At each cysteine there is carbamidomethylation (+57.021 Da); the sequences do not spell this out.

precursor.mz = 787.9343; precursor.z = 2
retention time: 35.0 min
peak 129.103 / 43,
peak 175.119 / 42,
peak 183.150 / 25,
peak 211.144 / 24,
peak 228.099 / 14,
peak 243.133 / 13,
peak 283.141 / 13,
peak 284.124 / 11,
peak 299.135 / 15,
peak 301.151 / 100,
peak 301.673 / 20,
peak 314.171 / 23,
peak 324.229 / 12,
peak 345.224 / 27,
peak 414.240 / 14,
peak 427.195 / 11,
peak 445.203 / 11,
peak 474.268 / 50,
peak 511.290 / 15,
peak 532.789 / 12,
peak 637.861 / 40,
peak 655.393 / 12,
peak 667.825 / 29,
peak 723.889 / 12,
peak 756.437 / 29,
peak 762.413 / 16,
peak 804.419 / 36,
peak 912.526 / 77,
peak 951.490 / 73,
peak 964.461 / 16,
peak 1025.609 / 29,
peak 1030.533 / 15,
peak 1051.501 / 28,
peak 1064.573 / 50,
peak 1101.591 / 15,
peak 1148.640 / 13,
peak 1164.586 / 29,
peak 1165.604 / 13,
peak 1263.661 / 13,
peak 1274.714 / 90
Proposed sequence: KGDPILFSKDEGIR [99%]
Calculated monoisotopic mass: 1573.8464 Da
Precursor mass error: +4.8 ppm
Share of listed intensity explained: 57%
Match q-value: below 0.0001
Species: Streptomyces peucetius
Neutral mass: 1573.854 Da
Annotated peaks: y1 +R 175.119, y3 +GI 345.224, y4 +E 474.268, y7 +SKD 804.419, y8 +F 951.490, y9 +L 1064.573, y9^2+ 532.789, y11 +PI 1274.714, y11^2+ 637.861, y13^2+ +GD 723.889, b3 +KGD 301.151, b5 +PI 511.290, b10 1101.591, b3-H2O 283.141, b3-NH3 284.124, int PI-CO 183.150, int PI 211.144, int PIL 324.229

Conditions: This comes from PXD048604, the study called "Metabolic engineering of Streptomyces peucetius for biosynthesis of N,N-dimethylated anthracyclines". Derived from Streptomyces peucetius subsp. caesius. The protease here was trypsin. These are HCD spectra acquired on Q Exactive HF.